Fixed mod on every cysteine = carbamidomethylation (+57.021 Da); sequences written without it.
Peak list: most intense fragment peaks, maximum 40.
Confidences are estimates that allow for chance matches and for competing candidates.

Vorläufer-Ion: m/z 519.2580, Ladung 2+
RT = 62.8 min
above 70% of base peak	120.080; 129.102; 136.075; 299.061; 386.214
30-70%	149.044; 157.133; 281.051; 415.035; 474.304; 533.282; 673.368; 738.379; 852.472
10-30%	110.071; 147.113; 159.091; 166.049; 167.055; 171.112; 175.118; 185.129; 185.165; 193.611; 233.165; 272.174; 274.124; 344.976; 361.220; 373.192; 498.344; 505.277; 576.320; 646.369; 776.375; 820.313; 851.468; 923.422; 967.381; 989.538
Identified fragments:
m/z 147.11: y1
m/z 129.10: y1-H2O
m/z 159.09: Imm-W
Likeliest peptide: KSVM(ox)WENK (low, 55%)

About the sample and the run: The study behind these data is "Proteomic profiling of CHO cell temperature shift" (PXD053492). Source species: Cricetulus griseus. Conditions of this sample: strain: CHO-K1 (monoclonal antibody producing); material: cells; medium: SFM-II; treatment: temperature shift to 31 °C. The proteins were cleaved with trypsin. Mass spectrometer Orbitrap Eclipse, fragmentation HCD.